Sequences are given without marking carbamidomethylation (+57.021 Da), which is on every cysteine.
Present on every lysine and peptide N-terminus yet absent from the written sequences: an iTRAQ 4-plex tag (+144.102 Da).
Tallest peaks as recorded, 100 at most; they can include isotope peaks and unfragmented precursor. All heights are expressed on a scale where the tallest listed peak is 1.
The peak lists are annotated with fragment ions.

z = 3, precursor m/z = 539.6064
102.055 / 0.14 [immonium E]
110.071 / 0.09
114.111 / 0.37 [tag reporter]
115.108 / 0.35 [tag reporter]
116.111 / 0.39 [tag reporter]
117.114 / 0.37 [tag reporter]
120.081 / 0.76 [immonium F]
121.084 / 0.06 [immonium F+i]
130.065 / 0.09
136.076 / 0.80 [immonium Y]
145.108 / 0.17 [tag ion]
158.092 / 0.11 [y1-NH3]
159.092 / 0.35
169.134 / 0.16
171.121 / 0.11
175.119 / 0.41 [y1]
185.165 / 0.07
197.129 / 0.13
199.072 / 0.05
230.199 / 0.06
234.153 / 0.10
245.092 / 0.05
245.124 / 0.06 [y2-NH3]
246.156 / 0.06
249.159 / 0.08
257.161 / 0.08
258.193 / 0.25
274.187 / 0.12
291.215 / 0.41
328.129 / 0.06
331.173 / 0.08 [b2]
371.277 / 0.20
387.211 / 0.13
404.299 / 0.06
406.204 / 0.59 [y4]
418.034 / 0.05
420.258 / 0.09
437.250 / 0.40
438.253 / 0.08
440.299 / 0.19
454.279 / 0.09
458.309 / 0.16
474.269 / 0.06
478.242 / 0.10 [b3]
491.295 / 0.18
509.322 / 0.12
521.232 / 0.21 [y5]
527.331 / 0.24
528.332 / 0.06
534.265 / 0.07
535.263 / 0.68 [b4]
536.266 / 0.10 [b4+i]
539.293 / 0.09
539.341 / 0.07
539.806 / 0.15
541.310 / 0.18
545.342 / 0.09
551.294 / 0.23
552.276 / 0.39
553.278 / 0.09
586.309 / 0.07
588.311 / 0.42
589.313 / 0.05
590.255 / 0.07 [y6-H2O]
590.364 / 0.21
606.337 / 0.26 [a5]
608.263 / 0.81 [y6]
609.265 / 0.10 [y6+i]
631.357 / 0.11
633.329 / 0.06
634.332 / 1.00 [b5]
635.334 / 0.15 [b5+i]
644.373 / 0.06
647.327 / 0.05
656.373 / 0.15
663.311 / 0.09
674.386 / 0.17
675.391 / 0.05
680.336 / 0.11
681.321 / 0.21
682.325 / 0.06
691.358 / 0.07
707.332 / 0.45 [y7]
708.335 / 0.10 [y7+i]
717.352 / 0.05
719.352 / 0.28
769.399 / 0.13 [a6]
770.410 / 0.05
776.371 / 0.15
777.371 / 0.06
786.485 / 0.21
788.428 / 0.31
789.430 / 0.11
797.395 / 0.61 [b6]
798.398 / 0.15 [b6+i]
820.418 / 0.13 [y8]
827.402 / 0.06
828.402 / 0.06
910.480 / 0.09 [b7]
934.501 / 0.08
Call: GEFGVYLVSDGSSR
Match confidence: 0.99
Mods: only the fixed ones
Precursor mass error: +0.6 ppm
Backbone bonds with an ion: 10 of 13

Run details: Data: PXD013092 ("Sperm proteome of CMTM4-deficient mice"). The sample under study is from Mus musculus. Recorded for this sample: material: sperm; itraq mix: Cmtm4 knockout and wild type. Digestion: trypsin. For these measurements the instrument was Q Exactive.